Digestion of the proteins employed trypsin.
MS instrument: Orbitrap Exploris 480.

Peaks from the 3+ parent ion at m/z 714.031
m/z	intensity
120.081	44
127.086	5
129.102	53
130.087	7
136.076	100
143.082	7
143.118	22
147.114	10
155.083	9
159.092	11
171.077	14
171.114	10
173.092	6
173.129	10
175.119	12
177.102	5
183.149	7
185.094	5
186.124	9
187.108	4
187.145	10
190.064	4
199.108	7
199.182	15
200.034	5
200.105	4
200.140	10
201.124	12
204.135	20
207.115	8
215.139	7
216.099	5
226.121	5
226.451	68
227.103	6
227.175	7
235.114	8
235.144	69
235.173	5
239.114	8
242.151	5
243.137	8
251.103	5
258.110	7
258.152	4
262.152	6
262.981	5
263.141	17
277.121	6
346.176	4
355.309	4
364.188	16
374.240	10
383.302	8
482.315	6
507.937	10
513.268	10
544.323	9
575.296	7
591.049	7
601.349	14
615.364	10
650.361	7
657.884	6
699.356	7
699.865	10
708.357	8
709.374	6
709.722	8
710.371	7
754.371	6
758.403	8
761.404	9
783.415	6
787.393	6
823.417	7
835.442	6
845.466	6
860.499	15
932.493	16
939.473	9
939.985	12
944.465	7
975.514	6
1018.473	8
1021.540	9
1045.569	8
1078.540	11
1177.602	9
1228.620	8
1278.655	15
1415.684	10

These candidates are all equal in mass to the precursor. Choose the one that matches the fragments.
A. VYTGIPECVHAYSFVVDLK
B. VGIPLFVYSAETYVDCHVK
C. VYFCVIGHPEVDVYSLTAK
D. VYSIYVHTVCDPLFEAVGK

Best fit: D

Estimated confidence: 0.99
Fragment ions:
- 120.081: Imm-F
- 129.102: y1-H2O
- 130.087: y1-NH3
- 136.076: Imm-Y
- 147.114: y1
- 186.124: y2-H2O
- 187.108: y2-NH3
- 204.135: y2
- 235.144: a2
- 243.137: y5-H2O^2+
- 263.141: b2
- 346.176: internal YSI-H2O
- 364.188: internal YSI
- 374.240: y4
- 650.361: y6
- 699.356: y13-H2O^2+
- 708.357: y13^2+
- 860.499: y8
- 939.473: y17^2+
- 975.514: y9
- 1078.540: y10
- 1177.602: y11
- 1278.655: y12
- 1415.684: y13